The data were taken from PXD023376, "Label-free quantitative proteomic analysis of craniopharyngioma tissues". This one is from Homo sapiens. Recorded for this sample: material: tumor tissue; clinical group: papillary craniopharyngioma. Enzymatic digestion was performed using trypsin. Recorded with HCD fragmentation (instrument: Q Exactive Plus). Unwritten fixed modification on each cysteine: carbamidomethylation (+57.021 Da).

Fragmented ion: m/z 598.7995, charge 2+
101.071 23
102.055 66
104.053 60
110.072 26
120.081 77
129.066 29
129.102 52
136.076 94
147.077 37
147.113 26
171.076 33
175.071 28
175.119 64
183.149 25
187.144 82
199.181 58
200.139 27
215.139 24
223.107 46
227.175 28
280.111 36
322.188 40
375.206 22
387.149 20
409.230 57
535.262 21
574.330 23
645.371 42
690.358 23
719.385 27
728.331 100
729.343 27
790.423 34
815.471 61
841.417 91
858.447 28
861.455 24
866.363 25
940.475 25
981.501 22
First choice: FGMAAALAGTMR
Certainty: 90%
PTMs: none; Molecular formula: C51H85N15O14S2; Precursor error: +0.2 ppm; Explained intensity: 19%; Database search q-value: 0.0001; Protein match: Very long-chain specific acyl-CoA dehydrogenase, mitochondrial (ACADVL, P49748); Residues: 342-353
Peak annotations: 104.053 = imm(M); 120.081 = imm(F); 175.119 = y1+; 535.262 = y5+; 719.385 = y7+; 790.423 = y8+; 861.455 = y9+